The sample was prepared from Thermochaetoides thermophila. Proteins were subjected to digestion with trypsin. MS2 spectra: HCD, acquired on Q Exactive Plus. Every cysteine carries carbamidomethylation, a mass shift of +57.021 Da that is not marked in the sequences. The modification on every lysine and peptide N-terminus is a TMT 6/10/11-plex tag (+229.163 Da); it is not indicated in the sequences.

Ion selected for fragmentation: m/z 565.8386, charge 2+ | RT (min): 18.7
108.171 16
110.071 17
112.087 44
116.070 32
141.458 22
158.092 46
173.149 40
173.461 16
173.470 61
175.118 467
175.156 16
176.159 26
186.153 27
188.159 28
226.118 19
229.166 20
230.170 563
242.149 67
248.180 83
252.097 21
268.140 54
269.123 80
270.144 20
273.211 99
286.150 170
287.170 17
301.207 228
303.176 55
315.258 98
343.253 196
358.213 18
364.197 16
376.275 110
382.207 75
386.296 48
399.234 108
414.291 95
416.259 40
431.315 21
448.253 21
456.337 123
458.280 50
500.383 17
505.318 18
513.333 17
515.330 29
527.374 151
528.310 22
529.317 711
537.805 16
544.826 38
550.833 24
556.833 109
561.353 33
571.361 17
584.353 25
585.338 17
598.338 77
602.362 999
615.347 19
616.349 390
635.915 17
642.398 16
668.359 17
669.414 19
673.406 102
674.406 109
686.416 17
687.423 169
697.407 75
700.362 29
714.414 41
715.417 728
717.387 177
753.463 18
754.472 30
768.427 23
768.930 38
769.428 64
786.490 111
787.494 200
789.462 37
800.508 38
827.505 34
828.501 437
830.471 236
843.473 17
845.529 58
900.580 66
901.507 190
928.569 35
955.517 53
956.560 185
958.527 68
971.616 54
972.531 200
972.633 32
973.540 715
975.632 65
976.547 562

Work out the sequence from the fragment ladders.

The neutral mass is 1129.663 Da for the 2+ precursor at m/z 565.8386.

From a start of water plus a proton (19.018), the y ions read from the C-terminal end:
y1 175.118: +156.100 = R
y2 303.176: +128.058 = Q
y3 416.259: +113.083 = L/I
y4 515.330: +99.071 = V
y5 602.362: +87.032 = S
y6 717.387: +115.025 = D
y7 830.471: +113.084 = L/I
From the last y ion up to MH+: 300.20 = A with the terminal +229.16

The b series goes from the N-terminus, and its starting value is a proton (1.007):
b1 301.207: +300.200 = A with the terminal +229.16
b2 414.291: +113.084 = L/I
b3 529.317: +115.026 = D
b4 616.349: +87.032 = S
b5 715.417: +99.068 = V
b6 828.501: +113.084 = L/I
b7 956.560: +128.059 = Q
Taking water and the last b ion from MH+ leaves 156.10 = R

Peptide matched to the spectrum: AIDSVLQR, computed mass 1129.666 Da. The steps do not tell L from I, so the letters chosen there are not shown by the ladders.

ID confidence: 0.99
Annotated peaks:
112.09	imm(R-NH3)
158.09	y1-NH3
175.12	y1
230.17	tag ion
242.15	internal LQ
273.21	a1
286.15	y2-NH3
301.21	b1
303.18	y2
386.30	a2
399.23	y3-NH3
414.29	b2
416.26	y3
515.33	y4
529.32	b3
556.83	precursor-H2O 2+
584.35	y5-H2O
585.34	y5-NH3
598.34	b4-H2O
602.36	y5
616.35	b4
687.42	a5
697.41	b5-H2O
700.36	y6-NH3
715.42	b5
717.39	y6
800.51	a6
828.50	b6
830.47	y7
928.57	a7
956.56	b7